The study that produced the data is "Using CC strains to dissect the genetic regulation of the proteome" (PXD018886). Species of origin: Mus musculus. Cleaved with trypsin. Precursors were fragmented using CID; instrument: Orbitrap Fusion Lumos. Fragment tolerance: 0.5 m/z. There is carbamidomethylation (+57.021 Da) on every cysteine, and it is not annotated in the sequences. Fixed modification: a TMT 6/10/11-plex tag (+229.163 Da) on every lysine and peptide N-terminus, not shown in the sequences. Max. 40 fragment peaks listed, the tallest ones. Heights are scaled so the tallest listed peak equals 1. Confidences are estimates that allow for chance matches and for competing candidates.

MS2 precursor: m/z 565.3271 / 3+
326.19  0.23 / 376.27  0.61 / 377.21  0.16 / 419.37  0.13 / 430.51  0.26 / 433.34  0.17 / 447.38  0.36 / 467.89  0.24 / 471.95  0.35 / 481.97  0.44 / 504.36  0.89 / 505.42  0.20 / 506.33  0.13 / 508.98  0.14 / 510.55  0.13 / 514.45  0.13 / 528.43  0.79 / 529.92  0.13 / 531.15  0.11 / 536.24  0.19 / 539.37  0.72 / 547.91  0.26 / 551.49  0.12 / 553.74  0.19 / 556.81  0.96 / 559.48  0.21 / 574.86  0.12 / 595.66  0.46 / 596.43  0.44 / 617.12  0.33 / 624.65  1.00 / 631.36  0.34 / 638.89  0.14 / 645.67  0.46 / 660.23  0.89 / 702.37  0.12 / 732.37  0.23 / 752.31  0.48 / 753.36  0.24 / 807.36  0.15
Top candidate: DFIM[Oxidation]PLDLGAK, probability 0.99
Formula: C72[13C]8H130N14[15N]2O21S | Precursor mass error: +4.0 ppm | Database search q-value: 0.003 | Protein: D-2-hydroxyglutarate dehydrogenase, mitochondrial (D2hgdh, Q8CIM3) | Residues: 199-209 | Taxon: Mus musculus
Fragment ions: 624.65 b9²⁺ | 660.23 b10²⁺ | 504.36 y3 | 539.37 b7²⁺ | 376.27 y1 | 752.31 b4 | 595.66 b8²⁺ | 481.97 b6²⁺ | 447.38 y2 | 471.95 y7²⁺ | 753.36 b4 13C | 732.37 y5 | 559.48 p-H2O³⁺ | 505.42 y3 13C | 377.21 y1 13C